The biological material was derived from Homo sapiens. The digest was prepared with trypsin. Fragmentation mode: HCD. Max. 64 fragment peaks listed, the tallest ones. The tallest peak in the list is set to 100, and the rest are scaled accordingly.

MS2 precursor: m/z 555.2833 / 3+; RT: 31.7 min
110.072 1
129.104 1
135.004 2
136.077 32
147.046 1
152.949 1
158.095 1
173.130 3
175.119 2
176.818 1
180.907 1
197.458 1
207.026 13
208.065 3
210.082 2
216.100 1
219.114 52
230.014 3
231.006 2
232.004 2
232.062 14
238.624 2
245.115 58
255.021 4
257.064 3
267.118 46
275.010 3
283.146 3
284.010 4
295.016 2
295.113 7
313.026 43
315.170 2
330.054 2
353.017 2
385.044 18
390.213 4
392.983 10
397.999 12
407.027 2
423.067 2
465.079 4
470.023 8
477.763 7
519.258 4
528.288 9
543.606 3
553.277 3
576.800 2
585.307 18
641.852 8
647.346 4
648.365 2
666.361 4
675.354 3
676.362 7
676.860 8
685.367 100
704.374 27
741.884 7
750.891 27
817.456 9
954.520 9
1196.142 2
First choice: YMSINTHLGKEQSR [almost certain]
Molecular formula: C70H114N22O23S; Error: +8.0 ppm; Cleavages seen: 12 of 13
Ion assignments: 685.367 is y12(2+), 267.118 is a2, 136.077 is imm. Y, 704.374 is y6, 750.891 is y13(2+), 585.307 is y10(2+), 817.456 is y7, 528.288 is y9(2+), 954.520 is y8, 641.852 is y11(2+), 676.860 is y12-NH3(2+), 295.113 is b2, 741.884 is y13-H2O(2+), 676.362 is y12-H2O(2+), 477.763 is y8(2+), 390.213 is y3, 647.346 is y5, 519.258 is y4, 576.800 is y10-NH3(2+), 315.170 is internal SIN, 175.119 is y1, 216.100 is internal NT, 158.095 is y1-NH3, 110.072 is imm. H